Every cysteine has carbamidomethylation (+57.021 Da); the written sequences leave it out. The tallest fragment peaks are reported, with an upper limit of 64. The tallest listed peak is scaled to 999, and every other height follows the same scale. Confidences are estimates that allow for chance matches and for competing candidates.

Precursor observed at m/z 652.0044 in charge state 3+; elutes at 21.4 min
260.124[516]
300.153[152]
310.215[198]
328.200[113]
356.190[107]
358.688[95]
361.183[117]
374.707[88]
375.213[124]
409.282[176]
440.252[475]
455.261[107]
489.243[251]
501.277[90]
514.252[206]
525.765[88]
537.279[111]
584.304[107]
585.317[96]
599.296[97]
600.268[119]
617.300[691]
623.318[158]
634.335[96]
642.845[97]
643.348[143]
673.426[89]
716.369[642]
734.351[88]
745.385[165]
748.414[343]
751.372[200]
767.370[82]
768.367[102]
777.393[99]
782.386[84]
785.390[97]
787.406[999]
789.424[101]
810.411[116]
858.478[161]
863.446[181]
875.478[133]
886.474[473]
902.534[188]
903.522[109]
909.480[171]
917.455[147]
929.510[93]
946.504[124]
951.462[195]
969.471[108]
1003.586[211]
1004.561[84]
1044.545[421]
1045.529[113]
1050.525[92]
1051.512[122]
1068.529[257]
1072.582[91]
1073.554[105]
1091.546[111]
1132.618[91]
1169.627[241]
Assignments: 361.183 y3, 489.243 y4, 617.300 y5, 716.369 y6, 358.688 y6 2+, 787.406 y7, 886.474 y8, 1072.582 y10, 1169.627 y11, 585.317 y11 2+, 356.190 b4, 455.261 b5, 969.471 b10, 1068.529 b11, 599.296 y5-H2O, 600.268 y5-NH3, 767.370 b8-H2O, 951.462 b10-H2O, 1050.525 b11-H2O, 1051.512 b11-NH3, 328.200 a4
Rank 1: GQGIVSNEPSVVAVQQDAR
Assignment confidence: very high
Mods: none
Molecular formula: C81H136N26O30
Theoretical neutral mass: 1952.9916 Da
Explained intensity: 43%
Bond coverage: 11 of 18
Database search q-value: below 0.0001
Protein's organism: Myxococcus xanthus
Measured neutral mass: 1952.991 Da
Likely co-fragmented peptide: GIETGTANSILVK [z=2] - 300.153 b3, 673.426 y6, 902.534 y9, 1132.618 y11

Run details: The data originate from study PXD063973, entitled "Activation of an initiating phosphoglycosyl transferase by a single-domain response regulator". The specimen is from Myxococcus xanthus DK 1622. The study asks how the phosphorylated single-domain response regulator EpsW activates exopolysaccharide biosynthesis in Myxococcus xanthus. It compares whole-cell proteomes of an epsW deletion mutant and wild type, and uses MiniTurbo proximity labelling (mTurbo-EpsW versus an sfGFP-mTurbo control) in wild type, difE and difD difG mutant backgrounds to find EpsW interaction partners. Recorded for this sample: strain: DK1622 background; material: cells. Digestion protease: trypsin. Spectra were recorded on Orbitrap Exploris 480 using HCD fragmentation.